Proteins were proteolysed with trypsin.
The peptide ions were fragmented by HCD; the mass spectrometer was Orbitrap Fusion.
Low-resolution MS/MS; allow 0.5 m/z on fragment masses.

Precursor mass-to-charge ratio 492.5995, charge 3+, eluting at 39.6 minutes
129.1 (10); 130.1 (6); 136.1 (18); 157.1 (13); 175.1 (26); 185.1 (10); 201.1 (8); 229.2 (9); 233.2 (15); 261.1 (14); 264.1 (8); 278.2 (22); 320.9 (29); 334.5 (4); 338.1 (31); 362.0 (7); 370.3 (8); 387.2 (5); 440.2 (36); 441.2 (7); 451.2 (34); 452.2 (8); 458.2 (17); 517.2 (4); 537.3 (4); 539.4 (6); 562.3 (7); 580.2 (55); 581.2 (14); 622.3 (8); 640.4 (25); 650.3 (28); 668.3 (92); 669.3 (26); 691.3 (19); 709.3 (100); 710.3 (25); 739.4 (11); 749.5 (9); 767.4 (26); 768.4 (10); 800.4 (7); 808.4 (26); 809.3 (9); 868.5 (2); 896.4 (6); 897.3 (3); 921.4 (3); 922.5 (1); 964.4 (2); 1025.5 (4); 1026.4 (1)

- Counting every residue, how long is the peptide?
  12 amino acid residues.

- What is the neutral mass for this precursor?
  A neutral mass of 1474.777 Da follows from (m/z − 1.00728) × 3.

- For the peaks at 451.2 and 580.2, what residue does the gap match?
  A gap of 129.0 fits glutamate (E), residue mass 129.0.

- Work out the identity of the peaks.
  {"y1 +R": 175.1, "y2 +Y": 338.1, "y3 +L": 451.2, "y4 +E": 580.2, "y5 +E": 709.3, "y6 +V": 808.4, "y7 +L": 921.4, "b3 +ETR": 387.2, "b4 +A": 458.2, "b5^2+ +P": 278.2, "b6 +L": 668.3, "b6^2+": 334.5, "b7 +V": 767.4, "b8 +E": 896.4, "b9 +E": 1025.5, "y1-H2O": 157.1, "y4-H2O": 562.3, "y5-H2O": 691.3, "b3-NH3": 370.3, "b5-H2O": 537.3, "b6-H2O": 650.3, "Imm-Y": 136.1, "y3 13C": 452.2, "y4 13C": 581.2, "b6 13C": 669.3, "y5 13C": 710.3, "b7 13C": 768.4, "y6 13C": 809.3, "b8 13C": 897.3, "y7 13C": 922.5, "b9 13C": 1026.4}

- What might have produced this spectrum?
  ETRAPLVEELYR
Assignment confidence: 0.99

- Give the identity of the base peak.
  m/z 709.3 represents y5, namely the last 5 residues (EELYR), charge 1+.

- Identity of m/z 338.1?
  m/z: 338.1 | Ion: y2 | Description: the last 2 residues (YR), charge 1+

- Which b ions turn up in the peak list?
  b3, b4, b5, b6, b7, b8 and b9.

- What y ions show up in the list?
  y1, y2, y3, y4, y5, y6 and y7.